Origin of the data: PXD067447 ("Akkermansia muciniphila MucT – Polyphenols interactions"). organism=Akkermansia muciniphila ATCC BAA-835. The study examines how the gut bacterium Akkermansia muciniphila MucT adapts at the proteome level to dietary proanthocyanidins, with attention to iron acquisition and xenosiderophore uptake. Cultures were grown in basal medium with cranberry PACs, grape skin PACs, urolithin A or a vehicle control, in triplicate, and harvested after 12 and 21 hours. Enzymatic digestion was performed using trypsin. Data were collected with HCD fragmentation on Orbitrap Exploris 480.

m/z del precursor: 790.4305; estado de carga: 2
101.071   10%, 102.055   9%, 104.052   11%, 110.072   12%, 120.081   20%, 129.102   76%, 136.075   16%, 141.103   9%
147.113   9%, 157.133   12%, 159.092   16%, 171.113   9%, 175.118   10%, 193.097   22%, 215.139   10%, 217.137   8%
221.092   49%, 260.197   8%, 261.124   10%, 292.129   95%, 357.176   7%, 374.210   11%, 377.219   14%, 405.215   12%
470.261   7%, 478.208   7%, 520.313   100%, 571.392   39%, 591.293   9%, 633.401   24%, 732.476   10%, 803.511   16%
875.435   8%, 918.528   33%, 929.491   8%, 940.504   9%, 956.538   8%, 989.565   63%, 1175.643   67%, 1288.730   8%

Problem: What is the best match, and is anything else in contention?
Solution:
#1 GYAIWADAVLPYIK (99%)

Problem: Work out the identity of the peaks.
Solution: 129.102 = y1-H2O, 136.075 = Imm-Y, 147.113 = y1, 159.092 = Imm-W, 171.113 = internal AV, 193.097 = a2, 221.092 = b2, 260.197 = y2, 261.124 = internal PY, 292.129 = b3, 357.176 = internal ADAV, 374.210 = internal LPY, 377.219 = a4, 405.215 = b4, 520.313 = y4, 591.293 = b5, 633.401 = y5, 803.511 = y7, 918.528 = y8, 989.565 = y9, 1175.643 = y10, 1288.730 = y11

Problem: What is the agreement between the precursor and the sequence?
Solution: Computed m/z 790.4296, giving +1.2 ppm error.

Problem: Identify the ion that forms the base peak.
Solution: m/z 520.313 corresponds to y4, i.e. the last 4 residues (PYIK), charge 1+.

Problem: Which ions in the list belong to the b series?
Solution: b2, b3, b4 and b5.

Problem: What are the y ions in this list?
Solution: y1, y2, y4, y5, y7, y8, y9, y10 and y11.